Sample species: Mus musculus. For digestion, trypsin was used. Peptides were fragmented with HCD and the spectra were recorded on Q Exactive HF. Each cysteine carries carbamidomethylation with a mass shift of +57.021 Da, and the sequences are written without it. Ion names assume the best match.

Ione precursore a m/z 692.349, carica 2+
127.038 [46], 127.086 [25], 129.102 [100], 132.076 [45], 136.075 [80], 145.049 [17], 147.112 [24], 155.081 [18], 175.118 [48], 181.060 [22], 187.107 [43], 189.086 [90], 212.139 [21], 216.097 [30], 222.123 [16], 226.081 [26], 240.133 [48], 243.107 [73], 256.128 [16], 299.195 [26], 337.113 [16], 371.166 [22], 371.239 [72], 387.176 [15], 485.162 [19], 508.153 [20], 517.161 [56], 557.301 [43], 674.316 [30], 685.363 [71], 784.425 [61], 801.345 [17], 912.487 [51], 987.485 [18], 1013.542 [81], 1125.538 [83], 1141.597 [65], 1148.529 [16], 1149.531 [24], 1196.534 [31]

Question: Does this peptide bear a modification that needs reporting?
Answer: The answer is no.

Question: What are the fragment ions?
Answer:
- y1, 175.118
- y3, 371.239
- y5, 557.301
- y6, 685.363
- y7, 784.425
- y8, 912.487
- y9, 1013.542
- y10, 1141.597
- b2, 243.107
- b3, 371.166
- b2-NH3, 226.081

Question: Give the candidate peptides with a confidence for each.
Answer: NQQTQVQGEPVR
Match probability: 99%

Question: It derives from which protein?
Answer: Isoform 3 of Titin (Ttn, A2ASS6-3), residues 4228 to 4239.